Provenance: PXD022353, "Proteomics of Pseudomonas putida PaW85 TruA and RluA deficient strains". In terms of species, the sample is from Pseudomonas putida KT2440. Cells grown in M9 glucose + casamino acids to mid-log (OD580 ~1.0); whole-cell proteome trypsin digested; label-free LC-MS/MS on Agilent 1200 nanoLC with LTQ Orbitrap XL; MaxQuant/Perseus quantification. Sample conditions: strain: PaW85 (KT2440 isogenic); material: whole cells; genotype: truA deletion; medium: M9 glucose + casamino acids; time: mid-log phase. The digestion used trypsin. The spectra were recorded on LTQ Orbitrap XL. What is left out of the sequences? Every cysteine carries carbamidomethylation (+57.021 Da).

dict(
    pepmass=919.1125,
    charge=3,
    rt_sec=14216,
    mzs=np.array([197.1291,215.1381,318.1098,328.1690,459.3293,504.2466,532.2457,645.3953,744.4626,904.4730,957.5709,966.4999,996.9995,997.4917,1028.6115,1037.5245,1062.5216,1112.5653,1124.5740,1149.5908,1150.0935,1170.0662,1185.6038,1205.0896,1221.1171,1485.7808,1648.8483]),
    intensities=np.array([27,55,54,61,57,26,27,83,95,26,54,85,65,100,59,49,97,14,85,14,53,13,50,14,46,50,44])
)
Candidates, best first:
1. LTMADVMGESAYNDDLANVVADLKAK picked at isotope +1 (very likely, 85%)
2. something unlisted (long shot, 15%)
Intensity explained: 62% | Source protein: Arginine--tRNA ligase (argS, Q88CU1) | Observed mass: 2754.316 Da (M+1 peak) | Residues the ladder does not order: L1-T2, A4-D5, G8-A11, N13-L16, N18-V19, A21-D22, L23-K26
Matched peaks:
197.1291: b2-H2O
215.1381: b2
318.1098: int. MAD
328.1690: b3-H2O
459.3293: y4
504.2466: a5
532.2457: b5
645.3953: y6
744.4626: y7
957.5709: y9
996.9995: y19^2
1028.6115: y10
1062.5216: y20^2
1205.0896: y23^2
1485.7808: y14
1648.8483: y15